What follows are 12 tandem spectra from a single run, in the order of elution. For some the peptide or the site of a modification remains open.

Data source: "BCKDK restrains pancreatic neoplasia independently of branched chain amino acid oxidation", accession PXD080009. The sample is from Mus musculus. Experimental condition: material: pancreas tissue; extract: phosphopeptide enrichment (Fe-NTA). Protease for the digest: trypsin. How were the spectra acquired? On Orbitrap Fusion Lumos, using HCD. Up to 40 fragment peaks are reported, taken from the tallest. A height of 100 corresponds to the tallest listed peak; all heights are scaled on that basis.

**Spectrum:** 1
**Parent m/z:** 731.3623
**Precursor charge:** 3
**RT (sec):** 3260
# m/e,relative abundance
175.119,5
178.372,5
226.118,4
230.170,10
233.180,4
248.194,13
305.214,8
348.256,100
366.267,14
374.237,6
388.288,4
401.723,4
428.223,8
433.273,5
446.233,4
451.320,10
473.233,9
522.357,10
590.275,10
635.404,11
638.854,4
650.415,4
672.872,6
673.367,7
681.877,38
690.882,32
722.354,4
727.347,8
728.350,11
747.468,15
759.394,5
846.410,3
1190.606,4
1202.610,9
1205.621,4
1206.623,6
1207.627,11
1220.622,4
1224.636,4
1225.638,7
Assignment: [TMTpro]-QNET[Phospho]ADEATTPQAK[TMTpro]
ID confidence: fair, 65%
Could also be: [TMTpro]-QNETADEATT[Phospho]PQAK[TMTpro] (speculative, 20%)
Protein's organism: Mus musculus
Explained peaks for the leading candidate: 305.214 [whole tag]; 374.237 [y(4)^2]; 433.273 [b(1)]; 451.320 [y(1)]; 522.357 [y(2)]; 650.415 [y(3)]; 747.468 [y(4)]; 759.394 [b(4)-98]

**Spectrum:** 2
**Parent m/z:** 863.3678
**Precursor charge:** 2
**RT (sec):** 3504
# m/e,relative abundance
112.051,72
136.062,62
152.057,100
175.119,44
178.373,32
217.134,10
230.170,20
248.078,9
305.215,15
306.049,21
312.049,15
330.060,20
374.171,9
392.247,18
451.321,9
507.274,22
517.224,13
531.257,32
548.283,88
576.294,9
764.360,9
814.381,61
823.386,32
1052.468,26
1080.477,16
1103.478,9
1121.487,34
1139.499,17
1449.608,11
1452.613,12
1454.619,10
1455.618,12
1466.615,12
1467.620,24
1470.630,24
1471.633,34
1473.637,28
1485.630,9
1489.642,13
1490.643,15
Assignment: [TMTpro]-SDS[Phospho]GGSSSEPFER
ID confidence: firm, 98%
Share of listed intensity explained: 37%
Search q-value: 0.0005
Protein's organism: Mus musculus
Explained peaks: 175.119 [y(1)]; 305.215 [whole tag]; 374.171 [y(6)-17^2]; 392.247 [b(1)]; 507.274 [b(2)]; 531.257 [y(4)-17]; 548.283 [y(4)]; 576.294 [b(3)-98]; 764.360 [y(6)]; 814.381 [precursor-98^2]; 1052.468 [y(10)]; 1080.477 [b(9)-98]; 1121.487 [y(11)-98]

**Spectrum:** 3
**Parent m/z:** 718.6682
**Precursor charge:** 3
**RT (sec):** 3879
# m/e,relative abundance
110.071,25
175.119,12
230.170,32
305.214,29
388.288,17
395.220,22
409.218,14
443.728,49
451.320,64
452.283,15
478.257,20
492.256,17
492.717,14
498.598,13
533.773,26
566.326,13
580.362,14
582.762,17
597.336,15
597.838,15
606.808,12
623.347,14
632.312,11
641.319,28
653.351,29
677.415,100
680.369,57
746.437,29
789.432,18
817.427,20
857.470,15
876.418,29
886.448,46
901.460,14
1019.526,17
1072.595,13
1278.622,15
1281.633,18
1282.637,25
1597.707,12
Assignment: [TMTpro]-FNGGHS[Phospho]PTQS[Phospho]PEK[TMTpro]
ID confidence: firm, 99%
Share of listed intensity explained: 60%
Protein's organism: Mus musculus
Explained peaks: 110.071 [immonium H]; 305.214 [whole tag]; 409.218 [b(5)^2]; 443.728 [b(6)-98^2]; 451.320 [y(1)]; 452.283 [b(1)]; 492.256 [b(7)-98^2]; 492.717 [b(6)^2]; 566.326 [b(2)]; 580.362 [y(2)]; 582.762 [b(8)-18^2]; 606.808 [b(9)-98^2]; 623.347 [b(3)]; 677.415 [y(3)]; 680.369 [b(4)]; 746.437 [y(4)-98]; 789.432 [a(5)]; 817.427 [b(5)]; 886.448 [b(6)-98]; 1072.595 [y(7)-98]

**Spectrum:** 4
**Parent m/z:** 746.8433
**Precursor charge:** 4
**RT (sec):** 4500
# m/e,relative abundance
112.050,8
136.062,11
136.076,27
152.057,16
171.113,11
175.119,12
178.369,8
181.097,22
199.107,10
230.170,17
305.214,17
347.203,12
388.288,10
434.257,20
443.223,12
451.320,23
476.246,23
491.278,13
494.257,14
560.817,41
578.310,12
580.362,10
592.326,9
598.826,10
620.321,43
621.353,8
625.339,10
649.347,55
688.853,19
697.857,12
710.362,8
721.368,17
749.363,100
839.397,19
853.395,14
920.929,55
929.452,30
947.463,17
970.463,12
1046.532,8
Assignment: [TMTpro]-EGEEPTVYS[Phospho]DDEEPK[TMTpro]DETAR
ID confidence: firm, 99%
Share of listed intensity explained: 66%
Protein's organism: Mus musculus
Explained peaks: 136.076 [immonium Y]; 171.113 [internal PT-28]; 175.119 [y(1)]; 181.097 [internal PT-18]; 199.107 [internal PT]; 305.214 [whole tag]; 347.203 [y(3)]; 434.257 [b(1)]; 476.246 [y(4)]; 491.278 [b(2)]; 560.817 [y(7)^2]; 592.326 [a(3)]; 620.321 [b(3)]; 625.339 [y(8)^2]; 721.368 [a(4)]; 749.363 [b(4)]; 839.397 [y(12)-98^2]; 920.929 [y(13)-98^2]; 929.452 [b(6)-18]; 947.463 [b(6)]; 970.463 [y(14)-98^2]; 1046.532 [b(7)]

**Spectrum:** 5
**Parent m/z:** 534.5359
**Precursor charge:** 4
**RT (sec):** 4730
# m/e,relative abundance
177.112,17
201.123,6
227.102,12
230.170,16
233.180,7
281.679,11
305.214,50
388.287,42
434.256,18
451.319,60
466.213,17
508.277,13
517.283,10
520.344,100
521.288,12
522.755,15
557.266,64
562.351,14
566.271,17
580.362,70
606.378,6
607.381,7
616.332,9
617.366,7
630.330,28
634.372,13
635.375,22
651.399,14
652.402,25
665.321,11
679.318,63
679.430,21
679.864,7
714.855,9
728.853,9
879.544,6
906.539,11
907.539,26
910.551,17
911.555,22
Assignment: [TMTpro]-RSSS[Phospho]ELSPEVVEK[TMTpro]
ID confidence: tentative, 60%
Could also be: [TMTpro]-RSS[Phospho]SELSPEVVEK[TMTpro] (speculative, 15%); [TMTpro]-RS[Phospho]SSELSPEVVEK[TMTpro] (speculative, 10%); [TMTpro]-RSSSELS[Phospho]PEVVEK[TMTpro] (speculative, 5%)
Protein's organism: Mus musculus
Explained peaks for the leading candidate: 201.123 [internal LS]; 227.102 [internal PE]; 281.679 [y(2)-18^2]; 305.214 [whole tag]; 451.319 [y(1)]; 466.213 [b(5)^2]; 517.283 [b(7)-98^2]; 522.755 [b(6)^2]; 557.266 [b(7)-18^2]; 562.351 [y(2)-18]; 566.271 [b(7)^2]; 580.362 [y(2)]; 607.381 [a(3)]; 617.366 [b(3)-18]; 630.330 [b(9)-98^2]; 635.375 [b(3)]; 679.318 [b(9)^2]; 679.430 [y(3)]; 679.864 [b(10)-98^2]; 728.853 [b(10)^2]; 907.539 [y(5)]

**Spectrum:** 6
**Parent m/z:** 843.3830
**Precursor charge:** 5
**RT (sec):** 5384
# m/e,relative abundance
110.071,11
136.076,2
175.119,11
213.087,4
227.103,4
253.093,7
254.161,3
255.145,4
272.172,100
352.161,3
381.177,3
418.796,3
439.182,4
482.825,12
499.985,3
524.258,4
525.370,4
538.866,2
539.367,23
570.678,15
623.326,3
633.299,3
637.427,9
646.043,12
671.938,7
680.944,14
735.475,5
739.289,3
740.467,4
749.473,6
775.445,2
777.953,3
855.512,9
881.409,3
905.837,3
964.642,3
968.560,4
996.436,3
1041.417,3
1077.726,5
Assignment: [TMTpro]-K[TMTpro]VQIPVSHPDPEPVS[Phospho]DNEDDS[Phospho]YDEEVHDPR
ID confidence: tentative, 50%
Could also be: [TMTpro]-K[TMTpro]VQIPVSHPDPEPVS[Phospho]DNEDDSY[Phospho]DEEVHDPR (speculative, 20%); [TMTpro]-K[TMTpro]VQIPVSHPDPEPVSDNEDDS[Phospho]Y[Phospho]DEEVHDPR (speculative, 15%)
Protein's organism: Mus musculus
Explained peaks for the leading candidate: 110.071 [immonium H]; 136.076 [immonium Y]; 175.119 [y(1)]; 213.087 [internal PD]; 227.103 [internal PE]; 253.093 [internal HD]; 254.161 [y(2)-18]; 255.145 [y(2)-17]; 272.172 [y(2)]; 352.161 [internal VHD]; 418.796 [b(2)^2]; 439.182 [internal PDPE]; 482.825 [b(3)^2]; 499.985 [b(8)^3]; 524.258 [y(4)]; 539.367 [b(4)^2]; 570.678 [b(10)^3]; 623.326 [y(5)]; 633.299 [internal PVSHPD]; 637.427 [b(6)^2]; 646.043 [b(12)^3]; 671.938 [b(7)-18^2]; 680.944 [b(7)^2]; 740.467 [b(8)-18^2]; 749.473 [b(8)^2]; 855.512 [b(10)^2]; 881.409 [y(7)]; 964.642 [b(3)]; 968.560 [b(12)^2]; 996.436 [y(8)]; 1077.726 [b(4)]

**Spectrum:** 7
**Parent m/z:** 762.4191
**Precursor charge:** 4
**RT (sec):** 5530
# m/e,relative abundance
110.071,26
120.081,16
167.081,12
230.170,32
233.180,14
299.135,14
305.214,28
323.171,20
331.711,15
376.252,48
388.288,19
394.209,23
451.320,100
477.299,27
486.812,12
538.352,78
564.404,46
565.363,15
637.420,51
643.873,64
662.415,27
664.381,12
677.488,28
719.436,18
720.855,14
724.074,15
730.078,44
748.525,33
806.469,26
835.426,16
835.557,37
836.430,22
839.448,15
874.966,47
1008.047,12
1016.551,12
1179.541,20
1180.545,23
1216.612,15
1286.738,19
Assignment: [TMTpro]-LS[Phospho]AVSSRPTTPPVAPPQAVSGPNK[TMTpro]
ID confidence: speculative, 35%
Could also be: [TMTpro]-LSAVS[Phospho]SRPTTPPVAPPQAVSGPNK[TMTpro] (speculative, 20%); [TMTpro]-LSAVSSRPTT[Phospho]PPVAPPQAVSGPNK[TMTpro] (speculative, 15%); [TMTpro]-LSAVSS[Phospho]RPTTPPVAPPQAVSGPNK[TMTpro] (speculative, 10%)
Protein's organism: Mus musculus
Explained peaks for the leading candidate: 305.214 [whole tag]; 323.171 [internal PPQ]; 331.711 [y(3)^2]; 394.209 [internal APPQ]; 451.320 [y(1)]; 565.363 [y(2)]; 643.873 [b(10)-98^2]; 662.415 [y(3)]; 719.436 [y(4)]; 806.469 [y(5)]; 839.448 [b(13)^2]; 874.966 [b(14)^2]; 1286.738 [b(10)-98]

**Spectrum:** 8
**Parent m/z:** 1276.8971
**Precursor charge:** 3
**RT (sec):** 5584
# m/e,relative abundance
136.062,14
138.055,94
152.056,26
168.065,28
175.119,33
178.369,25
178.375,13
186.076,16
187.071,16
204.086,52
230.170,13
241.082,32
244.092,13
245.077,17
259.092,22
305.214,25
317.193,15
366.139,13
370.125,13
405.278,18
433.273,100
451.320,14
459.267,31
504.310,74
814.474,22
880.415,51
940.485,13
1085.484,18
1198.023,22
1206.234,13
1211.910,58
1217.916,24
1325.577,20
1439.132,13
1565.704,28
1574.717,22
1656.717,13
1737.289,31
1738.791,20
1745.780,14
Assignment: [TMTpro]-QAPGVGAVGGAS[Phospho]PEREEVGAGYNS[Phospho]EDEYEAAAAR
ID confidence: good, 85%
Could also be: [TMTpro]-QAPGVGAVGGAS[Phospho]PEREEVGAGY[Phospho]NSEDEYEAAAAR (speculative, 5%)
Share of listed intensity explained: 35%
Protein's organism: Mus musculus
Explained peaks for the leading candidate: 175.119 [y(1)]; 305.214 [whole tag]; 317.193 [y(3)]; 405.278 [a(1)]; 433.273 [b(1)]; 459.267 [y(5)]; 504.310 [b(2)]; 814.474 [b(6)]; 880.415 [y(8)]; 1198.023 [y(22)-98^2]

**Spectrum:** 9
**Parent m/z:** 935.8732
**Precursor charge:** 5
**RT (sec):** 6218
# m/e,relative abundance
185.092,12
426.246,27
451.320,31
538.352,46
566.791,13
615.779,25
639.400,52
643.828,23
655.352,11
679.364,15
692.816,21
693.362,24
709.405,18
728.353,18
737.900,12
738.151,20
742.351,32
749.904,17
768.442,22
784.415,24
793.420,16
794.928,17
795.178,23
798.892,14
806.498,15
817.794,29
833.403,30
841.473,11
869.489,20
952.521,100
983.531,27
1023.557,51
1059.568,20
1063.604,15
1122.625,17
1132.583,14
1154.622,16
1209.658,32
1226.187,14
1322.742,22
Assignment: [TMTpro]-K[TMTpro]TEK[TMTpro]PDQDRDPIDALS[Phospho]EDLDSC[Carbamidomethyl]PSTTETSK[TMTpro]
ID confidence: tentative, 50%
Could also be: [TMTpro]-K[TMTpro]TEK[TMTpro]PDQDRDPIDALSEDLDS[Phospho]C[Carbamidomethyl]PSTTETSK[TMTpro] (tentative, 40%)
Protein's organism: Mus musculus
Explained peaks for the leading candidate: 185.092 [internal PS]; 426.246 [y(5)-18^2]; 451.320 [y(1)]; 538.352 [y(2)]; 639.400 [y(3)]; 709.405 [b(10)^3]; 768.442 [y(4)]; 806.498 [b(6)^2]; 817.794 [b(13)^3]; 841.473 [b(14)^3]; 869.489 [y(5)]; 952.521 [y(6)-18]; 1063.604 [b(10)^2]; 1154.622 [y(8)]; 1226.187 [b(13)^2]

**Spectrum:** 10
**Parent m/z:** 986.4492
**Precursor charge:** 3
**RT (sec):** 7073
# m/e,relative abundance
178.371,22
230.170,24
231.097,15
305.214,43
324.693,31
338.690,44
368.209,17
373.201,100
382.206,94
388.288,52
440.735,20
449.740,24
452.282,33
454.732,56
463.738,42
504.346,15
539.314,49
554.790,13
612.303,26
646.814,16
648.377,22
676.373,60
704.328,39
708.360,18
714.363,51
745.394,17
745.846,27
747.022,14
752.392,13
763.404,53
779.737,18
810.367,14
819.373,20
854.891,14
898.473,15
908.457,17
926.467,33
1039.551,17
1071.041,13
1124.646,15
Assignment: [TMTpro]-FSHSYLS[Phospho]DS[Phospho]DTEAK[TMTpro]LTETSA
ID confidence: tentative, 50%
Could also be: [TMTpro]-FSHSYLS[Phospho]DSDT[Phospho]EAK[TMTpro]LTETSA (speculative, 30%)
Explained peaks for the leading candidate: 231.097 [internal TE]; 305.214 [whole tag]; 338.690 [b(3)^2]; 373.201 [b(4)-18^2]; 382.206 [b(4)^2]; 452.282 [b(1)]; 454.732 [b(5)-18^2]; 463.738 [b(5)^2]; 504.346 [internal AK[TMTpro]]; 539.314 [b(2)]; 554.790 [b(7)-98^2]; 612.303 [b(8)-98^2]; 648.377 [a(3)]; 676.373 [b(3)]; 745.394 [b(4)-18]; 763.404 [b(4)]; 810.367 [y(12)-17^2]; 898.473 [a(5)]; 908.457 [b(5)-18]; 926.467 [b(5)]; 1039.551 [b(6)]; 1124.646 [y(8)]

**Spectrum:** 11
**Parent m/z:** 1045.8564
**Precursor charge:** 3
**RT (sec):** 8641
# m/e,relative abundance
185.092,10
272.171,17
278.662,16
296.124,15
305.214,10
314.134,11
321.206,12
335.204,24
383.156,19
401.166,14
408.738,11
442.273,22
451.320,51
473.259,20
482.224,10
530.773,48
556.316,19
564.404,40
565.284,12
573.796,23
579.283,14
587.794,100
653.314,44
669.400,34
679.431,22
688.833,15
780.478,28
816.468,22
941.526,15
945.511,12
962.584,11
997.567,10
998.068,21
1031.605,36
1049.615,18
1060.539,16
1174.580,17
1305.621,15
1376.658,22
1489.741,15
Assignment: [TMTpro]-HNLFEDNMALPSESVSS[Phospho]LTDLK[TMTpro]
ID confidence: good, 85%
Could also be: [TMTpro]-HNLFEDNMALPSESVS[Phospho]SLTDLK[TMTpro] (speculative, 10%)
Share of listed intensity explained: 80%
Protein's organism: Mus musculus
Explained peaks for the leading candidate: 185.092 [internal PS]; 278.662 [b(2)^2]; 296.124 [internal PSE-18]; 305.214 [whole tag]; 314.134 [internal PSE]; 335.204 [b(3)^2]; 401.166 [internal PSES]; 408.738 [b(4)^2]; 442.273 [b(1)]; 451.320 [y(1)]; 473.259 [b(5)^2]; 530.773 [b(6)^2]; 556.316 [b(2)]; 564.404 [y(2)]; 579.283 [b(7)-17^2]; 587.794 [b(7)^2]; 653.314 [b(8)^2]; 669.400 [b(3)]; 679.431 [y(3)]; 688.833 [b(9)^2]; 780.478 [y(4)]; 816.468 [b(4)]; 945.511 [b(5)]; 962.584 [y(6)-98]; 1049.615 [y(7)-98]; 1060.539 [b(6)]; 1174.580 [b(7)]; 1305.621 [b(8)]; 1376.658 [b(9)]; 1489.741 [b(10)]

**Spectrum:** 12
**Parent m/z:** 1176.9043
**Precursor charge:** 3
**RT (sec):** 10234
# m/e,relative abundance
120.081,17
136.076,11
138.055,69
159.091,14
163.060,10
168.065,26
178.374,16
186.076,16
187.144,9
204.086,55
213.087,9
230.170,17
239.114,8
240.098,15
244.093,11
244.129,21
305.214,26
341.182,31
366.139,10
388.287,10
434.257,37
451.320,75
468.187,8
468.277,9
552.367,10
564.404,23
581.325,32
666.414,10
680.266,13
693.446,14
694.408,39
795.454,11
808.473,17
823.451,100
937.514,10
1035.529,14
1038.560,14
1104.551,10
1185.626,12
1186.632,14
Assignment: [TMTpro]-EFLEPDS[Phospho]WETLDQQQLFTEDELK[TMTpro]
ID confidence: fair, 80%
Could also be: [TMTpro]-EFLEPDSWET[Phospho]LDQQQLFTEDELK[TMTpro] (speculative, 15%)
Protein's organism: Mus musculus
Explained peaks for the leading candidate: 120.081 [immonium F]; 159.091 [immonium W]; 213.087 [internal PD]; 244.093 [internal DQ]; 305.214 [whole tag]; 434.257 [b(1)]; 451.320 [y(1)]; 564.404 [y(2)]; 581.325 [b(2)]; 666.414 [a(3)]; 693.446 [y(3)]; 694.408 [b(3)]; 795.454 [a(4)]; 808.473 [y(4)]; 823.451 [b(4)]; 937.514 [y(5)]; 1035.529 [b(6)]; 1038.560 [y(6)]; 1104.551 [b(7)-98]; 1185.626 [y(7)]; 1186.632 [y(7) M+1]